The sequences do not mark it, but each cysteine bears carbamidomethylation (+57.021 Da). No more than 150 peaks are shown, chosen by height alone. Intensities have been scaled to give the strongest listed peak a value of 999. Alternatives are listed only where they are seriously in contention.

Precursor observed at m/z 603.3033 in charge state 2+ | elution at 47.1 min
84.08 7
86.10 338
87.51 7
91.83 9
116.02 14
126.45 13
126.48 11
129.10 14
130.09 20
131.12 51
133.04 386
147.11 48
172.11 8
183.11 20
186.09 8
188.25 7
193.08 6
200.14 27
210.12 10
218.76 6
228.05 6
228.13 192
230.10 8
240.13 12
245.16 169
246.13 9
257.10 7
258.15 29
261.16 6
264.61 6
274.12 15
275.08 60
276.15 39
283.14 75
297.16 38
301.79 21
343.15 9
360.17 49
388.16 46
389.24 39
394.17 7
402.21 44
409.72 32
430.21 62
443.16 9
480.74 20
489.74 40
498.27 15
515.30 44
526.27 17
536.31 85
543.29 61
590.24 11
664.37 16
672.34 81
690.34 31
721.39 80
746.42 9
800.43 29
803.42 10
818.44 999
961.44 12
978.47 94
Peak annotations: 147.11: y1 +K; 276.15: y2 +E; 389.24: y3 +L; 536.31: y4 +F; 664.37: y5 +Q; 721.39: y6 +G; 818.44: y7 +P; 409.72: y7(2+); 978.47: y8 +C; 489.74: y8(2+); 228.13: b3 +GGL; 388.16: b4 +C; 129.10: y1-H2O; 130.09: y1-NH3; 258.15: y2-H2O; 800.43: y7-H2O; 961.44: y8-NH3; 480.74: y8-H2O(2+); 210.12: b3-H2O; 200.14: a3; 360.17: a4; 186.09: GQ internal; 246.13: LC-CO internal; 261.16: FL internal; 274.12: LC internal; 283.14: PGQ internal; 430.21: PGQF internal; 543.29: PGQFL internal; 672.34: PGQFLE internal; 84.08: Imm-K-NH3; 86.10: Imm-L/I; 133.04: Imm-C(cam)
Leading candidate: GGLCPGQFLEK, 0.99
Mods: only the fixed ones; Elemental formula: C53H84N14O16S; Precursor mass error: +0.8 ppm; Share of listed intensity explained: 81%; Backbone bonds with an ion: 8 of 10; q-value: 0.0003; Neutral mass: 1204.592 Da; Order taken from the database: G1-L3

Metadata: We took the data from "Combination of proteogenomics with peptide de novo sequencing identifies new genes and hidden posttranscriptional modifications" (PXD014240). Source organism: Sordaria macrospora. Experimental condition: strain: R19027 (wild type); genotype: wild type; genome: PRJNA391581; material: mycelium; time: 7 days; medium: BMM liquid medium; method: trypsin digestion, pH 8. The protein sample was treated with trypsin for digestion.